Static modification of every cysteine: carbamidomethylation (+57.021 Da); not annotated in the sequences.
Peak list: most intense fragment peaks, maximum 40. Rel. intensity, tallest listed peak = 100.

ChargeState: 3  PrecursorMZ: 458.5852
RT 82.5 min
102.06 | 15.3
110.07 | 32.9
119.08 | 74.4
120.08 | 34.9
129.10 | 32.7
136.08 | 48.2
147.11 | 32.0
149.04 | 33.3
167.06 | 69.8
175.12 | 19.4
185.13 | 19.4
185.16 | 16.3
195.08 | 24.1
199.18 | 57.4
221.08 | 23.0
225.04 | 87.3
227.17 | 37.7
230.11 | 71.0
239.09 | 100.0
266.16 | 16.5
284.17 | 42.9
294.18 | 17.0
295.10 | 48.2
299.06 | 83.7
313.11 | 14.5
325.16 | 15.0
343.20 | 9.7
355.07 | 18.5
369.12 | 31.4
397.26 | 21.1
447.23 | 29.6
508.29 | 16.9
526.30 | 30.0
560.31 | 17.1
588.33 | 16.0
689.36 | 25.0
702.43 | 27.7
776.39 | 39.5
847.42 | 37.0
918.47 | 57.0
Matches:
- TQILAASYELHK 0.99
PTMs: none
Monoisotopic mass: 1372.7351 Da
Matched intensity: 37%
Backbone bonds with an ion: 10 of 11
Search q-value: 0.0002
Protein match: Spectrin beta chain, non-erythrocytic 1 (SPTBN1, Q01082)
Location: 1798-1809
Neutral mass: 1372.734 Da
Residues the ladder does not order: T1-Q2
Peak assignments: [(102.06, "immonium E"), (110.07, "immonium H"), (129.10, "y1-18"), (136.08, "immonium Y"), (147.11, "y1"), (230.11, "b2"), (266.16, "y2-18"), (284.17, "y2"), (343.20, "b3"), (397.26, "y3"), (508.29, "y4-18"), (526.30, "y4"), (689.36, "y5"), (776.39, "y6"), (847.42, "y7"), (918.47, "y8")]

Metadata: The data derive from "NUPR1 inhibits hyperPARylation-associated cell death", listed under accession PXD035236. Derived from Homo sapiens. Sample conditions: strain: MiaPaCa-2; material: cell lysate immunoprecipitate; genotype: Flag-NUPR1 overexpression; treatment: control (complete DMEM); time: 24 h; extract: anti-Flag immunoprecipitation. Digestion of the proteins employed trypsin. Instrument used: Q Exactive Plus. Fragmentation used: HCD.